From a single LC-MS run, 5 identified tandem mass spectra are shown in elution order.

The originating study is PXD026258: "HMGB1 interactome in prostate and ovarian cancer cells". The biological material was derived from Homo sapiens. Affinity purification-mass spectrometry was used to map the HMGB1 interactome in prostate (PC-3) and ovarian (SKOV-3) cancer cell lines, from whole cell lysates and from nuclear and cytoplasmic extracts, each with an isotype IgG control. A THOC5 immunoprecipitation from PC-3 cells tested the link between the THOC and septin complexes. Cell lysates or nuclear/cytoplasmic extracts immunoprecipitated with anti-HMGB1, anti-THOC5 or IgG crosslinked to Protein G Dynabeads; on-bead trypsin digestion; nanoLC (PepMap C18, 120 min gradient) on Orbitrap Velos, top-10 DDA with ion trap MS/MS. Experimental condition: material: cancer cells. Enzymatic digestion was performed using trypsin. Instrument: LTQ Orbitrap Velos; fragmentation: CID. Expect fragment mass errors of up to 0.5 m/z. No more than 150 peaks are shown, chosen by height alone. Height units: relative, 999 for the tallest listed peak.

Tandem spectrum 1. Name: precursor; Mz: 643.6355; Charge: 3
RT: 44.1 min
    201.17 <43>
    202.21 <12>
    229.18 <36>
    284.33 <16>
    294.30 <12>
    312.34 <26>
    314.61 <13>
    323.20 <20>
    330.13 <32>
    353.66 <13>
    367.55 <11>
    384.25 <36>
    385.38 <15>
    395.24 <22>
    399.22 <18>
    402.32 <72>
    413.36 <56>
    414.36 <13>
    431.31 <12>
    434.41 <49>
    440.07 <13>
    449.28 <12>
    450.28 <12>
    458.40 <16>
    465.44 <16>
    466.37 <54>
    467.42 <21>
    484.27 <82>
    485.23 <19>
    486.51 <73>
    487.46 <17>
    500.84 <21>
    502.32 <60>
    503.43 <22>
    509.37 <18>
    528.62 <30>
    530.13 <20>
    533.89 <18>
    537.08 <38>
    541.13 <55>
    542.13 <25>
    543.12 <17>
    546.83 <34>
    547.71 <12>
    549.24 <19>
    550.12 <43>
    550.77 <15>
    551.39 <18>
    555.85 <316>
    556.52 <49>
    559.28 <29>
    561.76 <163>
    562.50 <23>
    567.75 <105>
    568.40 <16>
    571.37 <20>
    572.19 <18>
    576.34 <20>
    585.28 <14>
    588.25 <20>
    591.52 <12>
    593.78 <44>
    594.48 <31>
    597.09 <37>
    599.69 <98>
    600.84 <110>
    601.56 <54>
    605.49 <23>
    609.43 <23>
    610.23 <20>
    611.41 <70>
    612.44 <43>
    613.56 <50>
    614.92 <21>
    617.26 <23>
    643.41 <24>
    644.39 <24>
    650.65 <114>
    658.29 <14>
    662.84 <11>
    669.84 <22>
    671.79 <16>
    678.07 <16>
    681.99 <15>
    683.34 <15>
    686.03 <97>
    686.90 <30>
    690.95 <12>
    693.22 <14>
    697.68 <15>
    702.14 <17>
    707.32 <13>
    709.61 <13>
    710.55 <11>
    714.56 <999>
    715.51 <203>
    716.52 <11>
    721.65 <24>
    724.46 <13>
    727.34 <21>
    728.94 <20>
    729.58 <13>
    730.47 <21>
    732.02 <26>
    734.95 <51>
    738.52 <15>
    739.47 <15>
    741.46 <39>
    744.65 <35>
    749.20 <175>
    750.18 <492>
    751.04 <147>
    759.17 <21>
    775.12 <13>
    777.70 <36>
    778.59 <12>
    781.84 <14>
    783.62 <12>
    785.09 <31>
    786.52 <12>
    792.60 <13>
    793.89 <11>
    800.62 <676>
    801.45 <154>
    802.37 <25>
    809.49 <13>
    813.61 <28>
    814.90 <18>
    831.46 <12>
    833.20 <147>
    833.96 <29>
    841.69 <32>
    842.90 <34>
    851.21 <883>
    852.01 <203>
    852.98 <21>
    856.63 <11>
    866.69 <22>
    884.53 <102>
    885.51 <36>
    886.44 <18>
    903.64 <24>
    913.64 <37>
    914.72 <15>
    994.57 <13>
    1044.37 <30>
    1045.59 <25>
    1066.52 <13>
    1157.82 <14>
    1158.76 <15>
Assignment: DLTTAGAVTQCYRDMGAR - 0.90
Protein match: Large ribosomal subunit protein eL20 (RPL18A, Q02543)
Position in protein: 99-116
Species: Homo sapiens
Fragment matches: {"714.56": "y13^2", "851.21": "y16^2", "800.62": "y15^2", "750.18": "y14^2", "561.76": "y16-H2O^3", "650.65": "y11^2", "600.84": "y10^2", "567.75": "y16^3", "686.03": "y12^2", "484.27": "b5-H2O", "502.32": "b5", "201.17": "a2", "330.13": "b3", "559.28": "b6", "503.43": "b5 M+1", "485.23": "b5-H2O M+1"}

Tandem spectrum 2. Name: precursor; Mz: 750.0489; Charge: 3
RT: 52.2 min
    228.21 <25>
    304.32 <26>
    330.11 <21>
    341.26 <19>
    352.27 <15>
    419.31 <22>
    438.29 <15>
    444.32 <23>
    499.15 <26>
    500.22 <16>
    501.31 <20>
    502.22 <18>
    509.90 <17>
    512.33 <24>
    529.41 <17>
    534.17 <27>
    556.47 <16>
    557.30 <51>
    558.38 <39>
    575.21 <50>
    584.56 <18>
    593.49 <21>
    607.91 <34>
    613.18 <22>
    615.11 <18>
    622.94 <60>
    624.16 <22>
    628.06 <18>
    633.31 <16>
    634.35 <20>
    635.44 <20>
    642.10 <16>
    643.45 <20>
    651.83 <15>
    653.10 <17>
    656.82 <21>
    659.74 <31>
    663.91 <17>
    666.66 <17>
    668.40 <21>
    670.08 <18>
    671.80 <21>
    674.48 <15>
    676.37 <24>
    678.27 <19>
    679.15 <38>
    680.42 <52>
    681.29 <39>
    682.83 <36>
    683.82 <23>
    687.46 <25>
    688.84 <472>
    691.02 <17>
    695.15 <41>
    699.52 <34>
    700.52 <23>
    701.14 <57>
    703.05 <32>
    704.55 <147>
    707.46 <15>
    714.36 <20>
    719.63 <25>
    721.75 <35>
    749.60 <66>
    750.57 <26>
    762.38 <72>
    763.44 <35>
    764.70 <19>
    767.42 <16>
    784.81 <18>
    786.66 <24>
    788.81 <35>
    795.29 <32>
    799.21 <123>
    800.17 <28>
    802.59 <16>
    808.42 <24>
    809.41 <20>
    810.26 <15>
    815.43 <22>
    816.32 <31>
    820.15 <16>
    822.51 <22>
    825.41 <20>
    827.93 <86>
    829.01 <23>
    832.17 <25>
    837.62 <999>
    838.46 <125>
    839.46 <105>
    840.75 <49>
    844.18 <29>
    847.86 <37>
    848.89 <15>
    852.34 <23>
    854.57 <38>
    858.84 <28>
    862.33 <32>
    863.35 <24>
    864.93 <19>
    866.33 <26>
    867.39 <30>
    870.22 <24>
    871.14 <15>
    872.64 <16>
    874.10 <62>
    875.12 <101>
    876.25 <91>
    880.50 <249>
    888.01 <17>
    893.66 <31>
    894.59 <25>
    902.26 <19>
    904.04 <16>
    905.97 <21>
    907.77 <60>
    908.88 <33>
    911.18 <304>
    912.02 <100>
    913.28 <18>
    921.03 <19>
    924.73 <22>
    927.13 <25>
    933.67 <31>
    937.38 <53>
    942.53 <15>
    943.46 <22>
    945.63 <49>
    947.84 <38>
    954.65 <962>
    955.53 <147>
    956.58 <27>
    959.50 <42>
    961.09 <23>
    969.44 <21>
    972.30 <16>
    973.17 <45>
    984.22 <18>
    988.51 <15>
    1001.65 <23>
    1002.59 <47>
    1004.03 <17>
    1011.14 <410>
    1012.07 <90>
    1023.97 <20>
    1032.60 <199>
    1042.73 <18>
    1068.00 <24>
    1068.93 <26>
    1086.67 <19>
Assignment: LNISFPATGCQKLIEVDDER - 0.90
Protein match: Small ribosomal subunit protein eS6 (RPS6, P62753)
Position in protein: 3-22
Species: Homo sapiens
Fragment matches: {"837.62": "y15^2", "954.65": "y17^2", "1011.14": "y18^2", "911.18": "y16^2", "875.12": "y7", "762.38": "y6", "763.44": "y6 M+1", "534.17": "y4", "228.21": "b2"}

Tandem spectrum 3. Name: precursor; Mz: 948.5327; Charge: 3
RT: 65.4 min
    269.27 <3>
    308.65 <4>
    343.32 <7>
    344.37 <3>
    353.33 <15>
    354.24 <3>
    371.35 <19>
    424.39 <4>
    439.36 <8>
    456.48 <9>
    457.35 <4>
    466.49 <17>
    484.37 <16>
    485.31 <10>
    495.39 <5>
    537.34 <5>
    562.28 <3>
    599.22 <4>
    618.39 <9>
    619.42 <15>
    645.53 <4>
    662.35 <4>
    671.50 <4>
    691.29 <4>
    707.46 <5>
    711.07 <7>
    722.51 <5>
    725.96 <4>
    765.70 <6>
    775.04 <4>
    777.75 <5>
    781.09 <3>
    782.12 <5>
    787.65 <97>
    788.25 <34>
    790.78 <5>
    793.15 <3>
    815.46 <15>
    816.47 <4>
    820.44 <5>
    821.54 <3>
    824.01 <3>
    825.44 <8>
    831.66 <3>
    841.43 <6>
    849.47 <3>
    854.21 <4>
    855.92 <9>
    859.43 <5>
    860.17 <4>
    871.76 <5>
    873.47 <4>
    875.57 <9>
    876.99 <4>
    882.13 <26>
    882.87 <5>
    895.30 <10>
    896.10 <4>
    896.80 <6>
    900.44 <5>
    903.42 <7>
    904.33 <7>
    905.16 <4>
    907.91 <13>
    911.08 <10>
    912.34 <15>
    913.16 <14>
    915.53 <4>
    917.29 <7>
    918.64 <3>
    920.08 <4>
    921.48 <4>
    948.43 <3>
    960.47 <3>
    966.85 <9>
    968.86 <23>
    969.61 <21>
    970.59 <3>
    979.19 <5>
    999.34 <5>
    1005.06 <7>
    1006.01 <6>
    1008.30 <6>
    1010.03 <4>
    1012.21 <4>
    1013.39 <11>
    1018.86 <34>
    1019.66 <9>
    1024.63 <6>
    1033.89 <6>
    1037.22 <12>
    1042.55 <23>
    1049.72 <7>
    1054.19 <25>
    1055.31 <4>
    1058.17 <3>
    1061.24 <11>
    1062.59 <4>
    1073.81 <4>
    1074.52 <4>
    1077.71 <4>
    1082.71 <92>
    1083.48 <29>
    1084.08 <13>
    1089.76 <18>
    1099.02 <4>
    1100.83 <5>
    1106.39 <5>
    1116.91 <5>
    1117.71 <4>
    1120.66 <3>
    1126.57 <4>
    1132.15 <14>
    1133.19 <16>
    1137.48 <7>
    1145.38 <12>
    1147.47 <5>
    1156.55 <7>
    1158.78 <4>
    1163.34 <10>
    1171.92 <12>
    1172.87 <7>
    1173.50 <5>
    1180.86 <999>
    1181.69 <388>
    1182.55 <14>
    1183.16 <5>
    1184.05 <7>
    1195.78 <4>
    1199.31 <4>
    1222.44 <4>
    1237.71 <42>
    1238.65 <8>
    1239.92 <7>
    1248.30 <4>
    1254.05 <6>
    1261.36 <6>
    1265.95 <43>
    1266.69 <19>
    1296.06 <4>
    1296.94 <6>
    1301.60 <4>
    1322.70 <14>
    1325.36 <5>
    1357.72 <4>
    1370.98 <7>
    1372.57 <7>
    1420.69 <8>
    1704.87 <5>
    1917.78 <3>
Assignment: ISLGLPVGAVINCADNTGAKNLYIISVK - 0.90
Protein match: Large ribosomal subunit protein uL14 (RPL23, P62829)
Position in protein: 16-43
Species: Homo sapiens
Fragment matches: {"1180.86": "y23^2", "787.65": "y23^3", "1082.71": "y21^2", "1265.95": "y25^2", "1237.71": "b13", "1018.86": "y19^2", "882.13": "y26^3", "1054.19": "y20^2", "968.86": "y18^2", "1238.65": "b13 M+1"}

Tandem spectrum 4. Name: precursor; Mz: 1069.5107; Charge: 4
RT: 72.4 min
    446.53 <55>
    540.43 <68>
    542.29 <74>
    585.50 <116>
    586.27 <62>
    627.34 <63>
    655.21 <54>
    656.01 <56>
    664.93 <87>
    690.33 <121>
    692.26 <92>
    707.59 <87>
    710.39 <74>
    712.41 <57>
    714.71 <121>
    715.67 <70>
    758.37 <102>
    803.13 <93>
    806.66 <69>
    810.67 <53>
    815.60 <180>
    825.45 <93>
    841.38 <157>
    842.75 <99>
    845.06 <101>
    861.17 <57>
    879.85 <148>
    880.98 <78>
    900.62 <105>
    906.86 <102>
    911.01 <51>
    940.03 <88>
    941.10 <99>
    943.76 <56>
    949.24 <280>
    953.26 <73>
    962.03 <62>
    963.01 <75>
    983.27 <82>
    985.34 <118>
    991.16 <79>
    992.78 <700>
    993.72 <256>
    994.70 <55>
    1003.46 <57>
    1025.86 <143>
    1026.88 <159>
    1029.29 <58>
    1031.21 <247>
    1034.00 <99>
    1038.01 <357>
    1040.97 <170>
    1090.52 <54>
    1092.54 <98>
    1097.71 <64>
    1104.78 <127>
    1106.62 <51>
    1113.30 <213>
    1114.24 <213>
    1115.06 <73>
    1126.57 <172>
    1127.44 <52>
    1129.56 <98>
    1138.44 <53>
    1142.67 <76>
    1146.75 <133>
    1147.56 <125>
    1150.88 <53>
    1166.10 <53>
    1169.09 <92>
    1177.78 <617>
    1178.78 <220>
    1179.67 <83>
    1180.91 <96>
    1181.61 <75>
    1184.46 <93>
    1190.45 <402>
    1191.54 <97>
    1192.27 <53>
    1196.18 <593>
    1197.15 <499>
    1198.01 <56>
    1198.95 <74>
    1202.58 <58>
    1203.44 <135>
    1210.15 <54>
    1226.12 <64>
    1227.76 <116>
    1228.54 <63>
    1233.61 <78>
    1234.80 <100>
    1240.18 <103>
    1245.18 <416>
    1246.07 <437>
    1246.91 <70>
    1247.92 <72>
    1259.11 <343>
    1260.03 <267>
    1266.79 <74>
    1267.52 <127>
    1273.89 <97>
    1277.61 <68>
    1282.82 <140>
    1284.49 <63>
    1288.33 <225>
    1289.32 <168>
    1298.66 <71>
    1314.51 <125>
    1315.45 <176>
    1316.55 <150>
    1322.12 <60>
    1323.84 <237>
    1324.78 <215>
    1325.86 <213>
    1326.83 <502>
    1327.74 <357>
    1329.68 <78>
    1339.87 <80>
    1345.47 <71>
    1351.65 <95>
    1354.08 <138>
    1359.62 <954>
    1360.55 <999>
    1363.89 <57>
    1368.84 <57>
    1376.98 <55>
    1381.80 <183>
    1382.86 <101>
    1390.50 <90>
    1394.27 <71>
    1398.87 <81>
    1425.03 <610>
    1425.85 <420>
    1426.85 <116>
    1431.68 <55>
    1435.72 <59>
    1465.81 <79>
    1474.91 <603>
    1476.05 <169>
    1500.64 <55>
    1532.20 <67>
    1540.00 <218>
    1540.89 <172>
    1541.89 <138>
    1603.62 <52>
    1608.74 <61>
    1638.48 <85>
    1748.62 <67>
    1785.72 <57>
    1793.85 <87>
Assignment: AKVDEFPLCGHMVSDEYEQLSSEALEAARICANKYMVK - 0.90
Protein match: Large ribosomal subunit protein uL16 (RPL10, P27635)
Position in protein: 41-78
Species: Homo sapiens
Fragment matches: {"1359.62": "y36^3", "992.78": "y18^2", "1177.78": "y21^2", "1425.03": "y25^2", "1196.18": "y32^3", "1246.07": "b34^3", "1245.18": "y33^3", "1190.45": "b21^2", "1259.11": "y22^2", "949.24": "y17^2", "1323.84": "y23^2", "1540.00": "y27^2", "1113.30": "y20^2", "815.60": "b15^2", "879.85": "b16^2", "1025.86": "b18^2", "1203.44": "b33^3", "1146.75": "b20^2", "690.33": "b6", "900.62": "b8", "1390.50": "b25^2", "664.93": "b12^2", "1233.61": "b22^2", "540.43": "y4", "1003.46": "b9"}

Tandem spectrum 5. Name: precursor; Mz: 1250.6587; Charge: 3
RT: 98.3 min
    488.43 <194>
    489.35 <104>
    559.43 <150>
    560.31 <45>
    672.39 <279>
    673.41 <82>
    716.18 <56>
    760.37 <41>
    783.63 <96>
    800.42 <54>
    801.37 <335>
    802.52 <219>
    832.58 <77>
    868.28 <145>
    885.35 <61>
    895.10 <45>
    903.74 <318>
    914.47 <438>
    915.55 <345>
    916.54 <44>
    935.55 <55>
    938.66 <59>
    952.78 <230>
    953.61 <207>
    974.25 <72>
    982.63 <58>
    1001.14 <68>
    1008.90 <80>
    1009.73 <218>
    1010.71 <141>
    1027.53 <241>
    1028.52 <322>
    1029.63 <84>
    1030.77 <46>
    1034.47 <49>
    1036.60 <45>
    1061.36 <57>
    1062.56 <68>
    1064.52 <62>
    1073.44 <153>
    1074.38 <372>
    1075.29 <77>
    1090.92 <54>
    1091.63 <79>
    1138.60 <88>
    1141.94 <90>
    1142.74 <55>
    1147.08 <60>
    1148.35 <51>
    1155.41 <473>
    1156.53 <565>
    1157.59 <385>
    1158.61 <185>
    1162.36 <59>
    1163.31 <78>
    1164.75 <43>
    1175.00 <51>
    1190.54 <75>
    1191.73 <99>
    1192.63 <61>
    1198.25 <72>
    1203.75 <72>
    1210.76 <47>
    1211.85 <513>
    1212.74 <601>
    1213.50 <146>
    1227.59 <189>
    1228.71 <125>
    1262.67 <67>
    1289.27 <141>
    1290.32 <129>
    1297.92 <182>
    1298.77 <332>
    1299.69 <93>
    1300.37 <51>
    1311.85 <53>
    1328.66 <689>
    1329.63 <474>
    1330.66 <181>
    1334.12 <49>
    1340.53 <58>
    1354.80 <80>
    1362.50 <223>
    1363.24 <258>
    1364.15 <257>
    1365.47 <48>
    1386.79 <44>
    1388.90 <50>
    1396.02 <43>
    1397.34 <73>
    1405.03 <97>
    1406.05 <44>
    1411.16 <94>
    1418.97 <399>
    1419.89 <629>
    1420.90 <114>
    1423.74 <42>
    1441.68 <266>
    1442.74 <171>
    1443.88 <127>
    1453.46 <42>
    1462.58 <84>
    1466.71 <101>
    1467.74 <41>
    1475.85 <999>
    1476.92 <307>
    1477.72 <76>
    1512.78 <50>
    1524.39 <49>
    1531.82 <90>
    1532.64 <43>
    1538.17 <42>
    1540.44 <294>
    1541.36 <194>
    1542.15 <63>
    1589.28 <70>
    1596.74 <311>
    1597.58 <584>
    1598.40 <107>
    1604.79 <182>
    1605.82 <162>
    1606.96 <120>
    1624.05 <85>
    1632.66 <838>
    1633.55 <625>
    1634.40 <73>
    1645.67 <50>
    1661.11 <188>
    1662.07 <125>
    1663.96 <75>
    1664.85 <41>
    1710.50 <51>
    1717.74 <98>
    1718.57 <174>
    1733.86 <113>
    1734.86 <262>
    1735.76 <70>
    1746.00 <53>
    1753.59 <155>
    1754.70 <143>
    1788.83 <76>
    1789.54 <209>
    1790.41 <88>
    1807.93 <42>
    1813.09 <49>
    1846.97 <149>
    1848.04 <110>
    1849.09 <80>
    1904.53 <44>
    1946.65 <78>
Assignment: KGNYSERVGAGAPVYLAAVLEYLTAEILELAGNAAR - 0.90
Order not shown by the fragments: K1-A10, G11-A12, P13-V14, Y15-V19, L20-E21, A31-R36
Fragment matches: {"1328.66": "y13", "1156.53": "y11", "1211.85": "b23^2", "1329.63": "y13 M+1", "1155.41": "b22^2", "914.47": "y9", "1418.97": "b27^2", "1157.59": "y11 M+1", "801.37": "y8", "1596.74": "b30^2", "672.39": "y7", "1441.68": "y14", "1027.53": "y10", "952.78": "b19^2", "1362.50": "b26^2", "802.52": "y8 M+1", "1227.59": "y12", "1604.79": "y15", "1297.92": "b25^2", "1442.74": "y14 M+1", "1605.82": "y15 M+1", "1073.44": "b21^2", "1846.97": "y17", "1228.71": "y12 M+1", "1733.86": "y16 or b17", "1848.04": "y17 M+1", "1466.71": "b28-NH3^2 or b28-H2O^2", "1138.60": "y11-H2O", "673.41": "y7 M+1", "1008.90": "b20^2 or y19^2", "1190.54": "b12", "1062.56": "b10", "1034.47": "a10", "1386.79": "b14", "1423.74": "y14-H2O"}